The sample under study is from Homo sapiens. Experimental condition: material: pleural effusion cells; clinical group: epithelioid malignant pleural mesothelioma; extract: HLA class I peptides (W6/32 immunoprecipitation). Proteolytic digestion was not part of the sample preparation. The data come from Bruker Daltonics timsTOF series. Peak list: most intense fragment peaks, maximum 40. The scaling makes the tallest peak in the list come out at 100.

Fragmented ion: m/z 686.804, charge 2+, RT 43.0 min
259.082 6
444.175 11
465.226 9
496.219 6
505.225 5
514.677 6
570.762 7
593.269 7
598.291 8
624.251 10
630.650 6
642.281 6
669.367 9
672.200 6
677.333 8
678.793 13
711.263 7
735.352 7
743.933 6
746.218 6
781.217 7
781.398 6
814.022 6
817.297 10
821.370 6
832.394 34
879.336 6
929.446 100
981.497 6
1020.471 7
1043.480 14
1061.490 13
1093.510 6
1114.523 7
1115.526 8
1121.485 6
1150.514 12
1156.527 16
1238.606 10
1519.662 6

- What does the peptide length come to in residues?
  Peptide length = 11 residues.

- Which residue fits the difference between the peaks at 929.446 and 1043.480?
  A difference of 114.034 is observed; it matches asparagine (N), residue mass 114.043.

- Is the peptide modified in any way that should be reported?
  No.

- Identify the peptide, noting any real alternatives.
  1) EEANPFSFREF, probability 99%

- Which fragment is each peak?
  y7^2+: 465.23
y4: 598.29
y6: 832.39
y7: 929.45
y8: 1043.48
y9: 1114.52
y9 isotope: 1115.53

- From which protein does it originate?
  Endosome-associated-trafficking regulator 1 (ENTR1, Q96C92), residues 104 to 114.

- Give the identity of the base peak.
  The ion at m/z 929.446 is y7, corresponding to the last 7 residues (PFSFREF), charge 1+.

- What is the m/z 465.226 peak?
  The peak at m/z 465.226 belongs to y7^2+, i.e. the last 7 residues (PFSFREF), charge 2+.

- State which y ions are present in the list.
  y4, y6, y7, y8 and y9.